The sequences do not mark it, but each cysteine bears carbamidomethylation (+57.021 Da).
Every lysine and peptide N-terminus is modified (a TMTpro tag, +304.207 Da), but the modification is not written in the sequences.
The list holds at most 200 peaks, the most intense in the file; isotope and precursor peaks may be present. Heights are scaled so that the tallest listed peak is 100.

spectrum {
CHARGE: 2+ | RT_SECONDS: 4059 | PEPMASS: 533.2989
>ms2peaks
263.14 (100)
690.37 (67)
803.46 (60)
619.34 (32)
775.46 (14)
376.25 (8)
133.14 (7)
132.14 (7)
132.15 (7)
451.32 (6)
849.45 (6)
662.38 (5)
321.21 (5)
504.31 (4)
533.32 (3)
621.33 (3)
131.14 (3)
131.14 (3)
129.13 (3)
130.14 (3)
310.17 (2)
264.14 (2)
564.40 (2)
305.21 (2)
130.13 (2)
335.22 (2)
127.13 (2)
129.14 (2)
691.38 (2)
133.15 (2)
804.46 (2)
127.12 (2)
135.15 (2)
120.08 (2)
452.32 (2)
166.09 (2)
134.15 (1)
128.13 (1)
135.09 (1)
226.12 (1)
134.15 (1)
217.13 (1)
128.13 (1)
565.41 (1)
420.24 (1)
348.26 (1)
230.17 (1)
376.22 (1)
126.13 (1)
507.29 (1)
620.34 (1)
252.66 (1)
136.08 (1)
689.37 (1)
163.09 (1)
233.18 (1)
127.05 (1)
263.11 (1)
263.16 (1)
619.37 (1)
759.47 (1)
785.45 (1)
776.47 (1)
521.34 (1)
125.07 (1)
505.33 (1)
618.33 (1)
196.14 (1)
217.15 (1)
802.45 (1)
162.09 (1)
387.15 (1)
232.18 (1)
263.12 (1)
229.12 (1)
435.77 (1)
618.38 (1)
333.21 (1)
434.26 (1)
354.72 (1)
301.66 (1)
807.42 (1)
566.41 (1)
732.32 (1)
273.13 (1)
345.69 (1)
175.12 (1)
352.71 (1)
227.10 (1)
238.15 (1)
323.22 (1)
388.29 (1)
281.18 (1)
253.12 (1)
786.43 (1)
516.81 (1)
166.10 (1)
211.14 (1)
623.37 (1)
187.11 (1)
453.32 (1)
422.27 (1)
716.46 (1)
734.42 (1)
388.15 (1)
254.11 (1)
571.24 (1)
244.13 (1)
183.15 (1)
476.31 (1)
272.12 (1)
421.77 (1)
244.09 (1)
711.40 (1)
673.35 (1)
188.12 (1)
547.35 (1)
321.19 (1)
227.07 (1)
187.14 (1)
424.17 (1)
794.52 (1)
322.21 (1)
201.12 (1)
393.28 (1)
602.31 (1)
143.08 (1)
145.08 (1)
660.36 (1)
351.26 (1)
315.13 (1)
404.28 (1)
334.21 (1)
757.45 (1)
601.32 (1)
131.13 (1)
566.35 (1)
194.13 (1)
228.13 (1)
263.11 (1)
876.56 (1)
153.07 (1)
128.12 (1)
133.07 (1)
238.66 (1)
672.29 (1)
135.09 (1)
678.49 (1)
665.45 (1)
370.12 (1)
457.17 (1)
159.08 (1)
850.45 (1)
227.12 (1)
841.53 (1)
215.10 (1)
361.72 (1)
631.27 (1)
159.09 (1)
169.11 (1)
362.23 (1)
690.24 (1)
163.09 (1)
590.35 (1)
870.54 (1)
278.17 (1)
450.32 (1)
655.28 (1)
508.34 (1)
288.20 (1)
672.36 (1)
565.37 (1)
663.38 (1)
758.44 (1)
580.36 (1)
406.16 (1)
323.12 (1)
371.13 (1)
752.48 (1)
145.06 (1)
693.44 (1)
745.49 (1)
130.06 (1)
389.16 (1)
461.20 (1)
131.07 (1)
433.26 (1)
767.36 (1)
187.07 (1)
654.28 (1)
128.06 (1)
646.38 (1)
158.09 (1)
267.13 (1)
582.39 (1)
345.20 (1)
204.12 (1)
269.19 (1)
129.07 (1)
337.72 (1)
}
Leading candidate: AQDALPF - 0.99
Modifications: only the fixed ones
Formula: C43[13C]7H77N9[15N]2O14
Theoretical neutral mass: 1064.5827 Da
Mass error: +0.5 ppm
Share of listed intensity explained: 81%
Bond coverage: 6 of 6
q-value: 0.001
Source protein: Cytoskeleton-associated protein 5 (Ckap5, A2AGT5)
Protein's organism: Mus musculus
Specificity: one end was not made by the enzyme
Residues the ladder does not order: none
Interpreted peaks:
120.08,imm(F)
126.13,tag reporter
127.12,tag reporter
127.13,tag reporter
128.13,tag reporter
128.13,tag reporter
129.13,tag reporter
129.14,tag reporter
130.13,tag reporter
130.14,tag reporter
131.13,tag reporter
131.14,tag reporter
131.14,tag reporter
132.14,tag reporter
132.15,tag reporter
133.14,tag reporter
133.15,tag reporter
134.15,tag reporter
134.15,tag reporter
135.15,tag reporter
159.08,int(DA-CO)
166.09,y1
183.15,int(LP-CO)
187.07,int(DA)
211.14,int(LP)
244.09,int(QD)
263.14,y2
264.14,y2 isotope
305.21,cleaved tag
315.13,int(QDA)
348.26,a1
376.22,y3
376.25,b1
476.31,a2
504.31,b2
601.32,b3-H2O
602.31,b3-NH3
619.34,b3
620.34,b3 isotope
662.38,a4
663.38,a4 isotope
672.36,b4-H2O
673.35,b4-NH3
690.37,b4
691.38,b4 isotope
775.46,a5
776.47,a5 isotope
785.45,b5-H2O
786.43,b5-NH3
803.46,b5
804.46,b5 isotope

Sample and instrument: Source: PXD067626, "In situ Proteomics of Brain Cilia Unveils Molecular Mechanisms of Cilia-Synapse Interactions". The sample was sourced from Mus musculus. The sample was digested using trypsin. Fragmentation by HCD.